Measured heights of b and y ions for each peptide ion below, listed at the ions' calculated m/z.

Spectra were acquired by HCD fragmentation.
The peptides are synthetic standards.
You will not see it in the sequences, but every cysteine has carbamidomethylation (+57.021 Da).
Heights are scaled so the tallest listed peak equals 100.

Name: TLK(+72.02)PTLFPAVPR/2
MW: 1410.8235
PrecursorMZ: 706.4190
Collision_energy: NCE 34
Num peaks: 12
175.119 7 y1
215.139 4 b2
272.172 5 y2
415.255 14 b3
499.295 3 y9(2+)
539.330 15 y5
599.353 4 y10(2+)
686.398 10 y6
799.482 5 y7
900.530 7 y8
997.583 100 y9
1197.699 5 y10

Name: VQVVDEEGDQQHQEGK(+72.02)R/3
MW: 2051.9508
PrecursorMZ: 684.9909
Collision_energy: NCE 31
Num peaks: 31
175.119 18 y1
228.134 100 b2
327.203 26 b3
345.182 1 y5(2+)
375.235 4 y2
413.712 2 y6(2+)
426.271 1 b4
432.257 10 y3
477.741 1 y7(2+)
541.298 1 b5
541.771 2 y8(2+)
561.299 14 y4
599.284 5 y9(2+)
627.795 13 y10(2+)
689.358 14 y5
692.316 13 y11(2+)
756.837 15 y12(2+)
814.351 36 y13(2+)
826.417 19 y6
863.885 40 y14(2+)
913.419 51 y15(2+)
954.475 7 y7
971.432 1 b9
977.448 2 y16(2+)
1082.534 7 y8
1099.490 1 b10
1197.561 1 y9
1254.582 7 y10
1383.625 2 y11
1512.667 1 y12
1627.694 2 y13

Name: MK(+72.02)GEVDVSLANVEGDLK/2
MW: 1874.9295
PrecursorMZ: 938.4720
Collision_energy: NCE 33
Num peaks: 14
147.113 88 y1
260.197 68 y2
332.164 56 b2
389.185 32 b3
432.245 23 y4
518.228 20 b4
561.288 22 y5
732.323 67 b6
845.436 21 y8
918.424 50 b8
1045.552 26 y10
1102.545 100 b10
1259.648 26 y12
1544.780 24 y15

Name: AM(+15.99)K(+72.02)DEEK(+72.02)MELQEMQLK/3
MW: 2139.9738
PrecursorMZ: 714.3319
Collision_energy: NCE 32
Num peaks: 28
147.113 69 y1
219.080 23 b2
260.152 3 y4(2+)
260.197 40 y2
388.255 35 y3
388.702 15 y6(2+)
419.196 42 b3
445.244 32 y7(2+)
496.716 31 b7(2+)
519.296 65 y4
534.223 44 b4
562.236 7 b8(2+)
575.286 14 y9(2+)
648.339 70 y5
663.265 31 b5
683.299 1 b10(2+)
747.329 2 b11(2+)
776.397 100 y6
792.308 80 b6
877.370 24 b13(2+)
889.481 62 y7
941.399 5 b14(2+)
992.424 64 b7
1018.524 54 y8
1123.465 13 b8
1149.564 57 y9
1252.507 11 b9
1349.680 1 y10

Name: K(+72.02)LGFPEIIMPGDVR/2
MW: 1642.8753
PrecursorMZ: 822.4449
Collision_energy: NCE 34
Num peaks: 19
175.119 11 y1
274.187 58 y2
314.207 26 b2
371.229 52 b3
389.214 1 y3
446.236 1 y4
518.297 4 b4
543.289 22 y5
563.800 1 y10(2+)
674.329 16 y6
744.393 1 b6
787.413 15 y7
900.497 12 y8
1029.540 7 y9
1126.593 100 y10
1273.661 6 y11
1330.682 30 y12
1443.766 4 y13
1469.771 1 b13

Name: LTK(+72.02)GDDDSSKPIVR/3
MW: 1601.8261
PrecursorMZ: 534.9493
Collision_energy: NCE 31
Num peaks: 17
175.119 86 y1
215.139 85 b2
242.666 7 y4(2+)
306.713 24 y5(2+)
387.271 9 y3
393.745 43 y7(2+)
484.324 100 y4
508.772 3 y9(2+)
566.286 13 y10(2+)
594.796 72 y11(2+)
612.419 18 y5
694.854 83 y12(2+)
699.451 3 y6
745.378 26 y13(2+)
786.483 7 y7
901.510 4 y8
1188.585 18 y11

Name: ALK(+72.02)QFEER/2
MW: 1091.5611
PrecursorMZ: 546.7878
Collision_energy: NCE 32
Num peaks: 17
175.119 46 y1
185.128 28 b2
290.640 1 y4(2+)
304.162 35 y2
354.669 1 y5(2+)
385.245 34 b3
395.211 2 b6(2+)
433.204 18 y3
454.727 36 y6(2+)
511.269 9 y7(2+)
513.303 1 b4
580.273 66 y4
660.372 1 b5
708.331 100 y5
789.414 1 b6
908.447 91 y6
1021.531 3 y7